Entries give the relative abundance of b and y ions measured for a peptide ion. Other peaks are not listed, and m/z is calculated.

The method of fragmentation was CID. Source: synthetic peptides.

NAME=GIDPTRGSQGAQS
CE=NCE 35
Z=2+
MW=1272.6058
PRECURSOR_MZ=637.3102
"Peak m/z","I %","ion"
"234.108","9","y2"
"286.140","3","b3"
"362.167","4","y4"
"383.193","4","b4"
"446.218","1","y9^2+"
"484.240","1","b5"
"485.241","2","b10^2+"
"490.226","6","y5"
"494.744","62","y10^2+"
"520.760","17","b11^2+"
"552.257","28","y11^2+"
"584.789","100","b12^2+"
"608.799","5","y12^2+"
"697.363","2","b7"
"784.395","7","b8"
"790.380","2","y8"
"912.453","17","b9"
"969.475","6","b10"
"988.481","7","y10"
"1040.512","31","b11"
"1103.508","3","y11"

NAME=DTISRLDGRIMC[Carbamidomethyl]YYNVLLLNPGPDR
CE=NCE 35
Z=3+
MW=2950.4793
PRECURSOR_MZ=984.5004
"Peak m/z","I %","ion"
"444.220","2","y4"
"507.770","3","b9^2+"
"541.273","11","y5"
"573.299","3","b5"
"655.316","8","y6"
"686.383","11","b6"
"768.400","10","y7"
"791.379","2","b13^2+"
"801.410","46","b7"
"858.432","3","b8"
"872.911","3","b14^2+"
"881.484","12","y8"
"912.942","6","y15^2+"
"929.932","4","b15^2+"
"969.484","4","y16^2+"
"994.568","10","y9"
"1014.533","1","b9"
"1036.009","5","b17^2+"
"1047.535","2","y17^2+"
"1076.046","100","y18^2+"
"1092.551","9","b18^2+"
"1093.636","11","y10"
"1127.617","2","b10"
"1133.559","4","y19^2+"
"1149.093","7","b19^2+"
"1190.101","3","y20^2+"
"1206.114","18","b20^2+"
"1207.679","14","y11"
"1311.668","1","y22^2+"
"1331.678","4","b23^2+"
"1370.743","3","y12"
"1389.191","17","b24^2+"
"1533.806","2","y13"

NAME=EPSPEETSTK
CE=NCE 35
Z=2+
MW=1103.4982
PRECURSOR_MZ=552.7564
"Peak m/z","I %","ion"
"227.103","5","b2"
"248.160","9","y2"
"314.135","7","b3"
"335.193","24","y3"
"396.193","100","y7^2+"
"436.240","77","y4"
"439.709","93","y8^2+"
"488.235","3","y9^2+"
"540.230","1","b5"
"565.283","34","y5"
"694.325","6","y6"
"791.378","40","y7"
"878.410","10","y8"

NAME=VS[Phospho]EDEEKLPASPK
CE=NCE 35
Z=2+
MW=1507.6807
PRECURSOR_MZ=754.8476
"Peak m/z","I %","ion"
"244.166","9","y2"
"331.198","13","y3"
"499.287","100","y5"
"511.144","5","b4"
"554.234","2","b9^2+"
"557.293","21","y10^2+"
"589.753","4","b10^2+"
"612.372","37","y6"
"621.814","63","y11^2+"
"633.268","3","b11^2+"
"640.186","8","b5"
"681.795","5","b12^2+"
"705.313","49","y12^2+"
"740.466","20","y7"
"769.229","4","b6"
"869.509","18","y8"
"897.324","9","b7"
"998.552","9","y9"
"1010.408","23","b8"
"1113.579","4","y10"
"1178.498","6","b10"
"1265.530","7","b11"

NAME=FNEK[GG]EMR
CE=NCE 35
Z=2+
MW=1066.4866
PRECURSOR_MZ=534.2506
"Peak m/z","I %","ion"
"175.119","37","y1"
"262.119","36","b2"
"306.159","39","y2"
"317.153","7","b4^2+"
"339.174","5","y4^2+"
"381.674","2","b5^2+"
"391.161","22","b3"
"403.695","30","y5^2+"
"435.202","57","y3"
"447.195","12","b6^2+"
"460.716","47","y6^2+"
"633.299","19","b4"
"677.340","65","y4"
"762.342","12","b5"
"806.383","100","y5"
"893.382","17","b6"
"920.425","15","y6"

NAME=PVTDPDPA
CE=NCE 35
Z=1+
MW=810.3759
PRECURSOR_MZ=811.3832
"Peak m/z","I %","ion"
"298.176","1","b3"
"302.135","2","y3"
"399.187","29","y4"
"413.203","37","b4"
"510.256","3","b5"
"514.214","7","y5"
"615.262","10","y6"
"625.283","100","b6"
"722.336","13","b7"

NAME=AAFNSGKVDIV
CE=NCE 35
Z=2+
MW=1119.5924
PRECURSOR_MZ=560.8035
"Peak m/z","I %","ion"
"231.170","7","y2"
"290.150","6","b3"
"315.695","1","y6^2+"
"346.197","2","y3"
"388.208","3","b8^2+"
"404.193","8","b4"
"445.266","22","y4"
"489.766","32","y9^2+"
"491.225","11","b5"
"502.264","100","b10^2+"
"525.285","4","y10^2+"
"548.246","3","b6"
"573.361","2","y5"
"630.382","12","y6"
"676.341","8","b7"
"717.414","10","y7"
"775.410","9","b8"
"831.457","10","y8"
"890.437","39","b9"
"978.525","2","y9"
"1003.521","31","b10"

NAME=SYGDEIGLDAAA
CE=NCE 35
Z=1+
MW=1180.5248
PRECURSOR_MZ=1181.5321
"Peak m/z","I %","ion"
"517.262","6","y6"
"630.346","11","y7"
"665.278","9","b6"
"722.299","3","b7"
"835.383","24","b8"
"874.415","2","y9"
"950.410","27","b9"
"1021.447","52","b10"
"1092.484","100","b11"

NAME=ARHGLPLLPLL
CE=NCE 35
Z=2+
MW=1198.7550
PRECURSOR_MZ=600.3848
"Peak m/z","I %","ion"
"245.186","2","y2"
"342.239","65","y3"
"373.227","2","b7^2+"
"422.226","2","b4"
"429.769","8","b8^2+"
"455.323","7","y4"
"478.295","20","b9^2+"
"486.816","3","y9^2+"
"535.310","62","b5"
"564.866","5","y10^2+"
"568.407","7","y5"
"632.363","2","b6"
"665.460","28","y6"
"745.447","8","b7"
"778.544","2","y7"
"835.565","2","y8"
"858.531","100","b8"
"972.624","4","y9"

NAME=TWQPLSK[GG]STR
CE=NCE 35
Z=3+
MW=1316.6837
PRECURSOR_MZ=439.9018
"Peak m/z","I %","ion"
"175.119","5","y1"
"276.167","7","y2"
"288.134","95","b2"
"303.172","13","y4^2+"
"346.688","43","y5^2+"
"363.199","40","y3"
"403.230","9","y6^2+"
"416.193","19","b3"
"451.756","100","y7^2+"
"478.253","8","b7^2+"
"513.246","15","b4"
"515.786","64","y8^2+"
"521.769","2","b8^2+"
"572.293","2","b9^2+"
"605.337","11","y4"
"608.825","18","y9^2+"
"626.330","10","b5"
"692.369","33","y5"
"713.362","3","b6"
"805.453","3","y6"
"902.505","5","y7"

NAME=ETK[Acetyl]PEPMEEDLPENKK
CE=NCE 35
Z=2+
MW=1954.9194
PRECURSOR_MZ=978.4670
"Peak m/z","I %","ion"
"389.251","10","y3"
"401.203","12","b3"
"492.721","2","b8^2+"
"518.293","1","y4"
"614.756","3","b10^2+"
"615.346","69","y5"
"616.795","12","y10^2+"
"627.298","5","b5"
"665.321","25","y11^2+"
"728.430","72","y6"
"729.843","18","y12^2+"
"778.369","81","y13^2+"
"784.345","1","b13^2+"
"843.457","13","y7"
"855.392","2","b7"
"863.422","44","y14^2+"
"905.414","6","b15^2+"
"913.946","32","y15^2+"
"984.434","1","b8"
"1101.542","15","y9"
"1113.477","2","b9"
"1228.504","22","b10"
"1232.583","3","y10"
"1329.635","95","y11"
"1341.588","25","b11"
"1458.678","3","y12"
"1555.731","100","y13"
"1567.683","5","b13"
"1681.726","1","b14"
"1809.821","3","b15"

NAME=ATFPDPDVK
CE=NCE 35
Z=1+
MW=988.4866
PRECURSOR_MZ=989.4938
"Peak m/z","I %","ion"
"361.208","1","y3"
"458.261","100","y4"
"532.240","3","b5"
"573.288","2","y5"
"670.341","48","y6"
"744.320","15","b7"
"817.409","18","y7"
"843.388","15","b8"
"918.457","2","y8"

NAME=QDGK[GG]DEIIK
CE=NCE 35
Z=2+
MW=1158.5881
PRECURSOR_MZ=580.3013
"Peak m/z","I %","ion"
"244.093","12","b2"
"251.665","5","y4^2+"
"260.197","31","y2"
"272.130","3","b4^2+"
"301.114","4","b3"
"373.281","16","y3"
"430.248","11","y6^2+"
"450.707","7","b7^2+"
"458.759","100","y7^2+"
"502.324","47","y4"
"507.249","19","b8^2+"
"516.272","38","y8^2+"
"543.252","63","b4"
"617.350","58","y5"
"658.279","12","b5"
"787.322","11","b6"
"900.406","7","b7"
"916.510","21","y7"
"1013.490","30","b8"
"1031.537","4","y8"

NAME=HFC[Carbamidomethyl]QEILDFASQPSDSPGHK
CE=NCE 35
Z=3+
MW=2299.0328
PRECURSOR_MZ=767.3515
"Peak m/z","I %","ion"
"263.143","2","y5^2+"
"284.172","1","y2"
"285.135","2","b2"
"351.637","2","b5^2+"
"408.179","8","b6^2+"
"412.698","12","y8^2+"
"438.246","9","y4"
"464.721","6","b7^2+"
"476.728","2","y9^2+"
"520.244","3","y10^2+"
"522.234","9","b8^2+"
"525.278","10","y5"
"555.762","2","y11^2+"
"573.224","2","b4"
"595.769","22","b9^2+"
"629.297","3","y12^2+"
"631.287","23","b10^2+"
"640.305","6","y6"
"674.803","8","b11^2+"
"686.810","2","y13^2+"
"702.266","9","b5"
"727.337","4","y7"
"738.832","2","b12^2+"
"743.352","2","y14^2+"
"799.894","1","y15^2+"
"815.350","20","b6"
"824.390","100","y8"
"830.875","2","b14^2+"
"888.388","1","b15^2+"
"928.435","19","b7"
"931.904","3","b16^2+"
"952.448","5","y9"
"980.431","1","b17^2+"
"1008.941","8","b18^2+"
"1039.480","17","y10"
"1043.462","36","b8"
"1077.471","7","b19^2+"
"1081.994","7","y19^2+"
"1110.517","5","y11"
"1190.530","7","b9"
"1257.586","2","y12"
"1261.567","8","b10"
"1348.599","2","b11"
"1476.658","7","b12"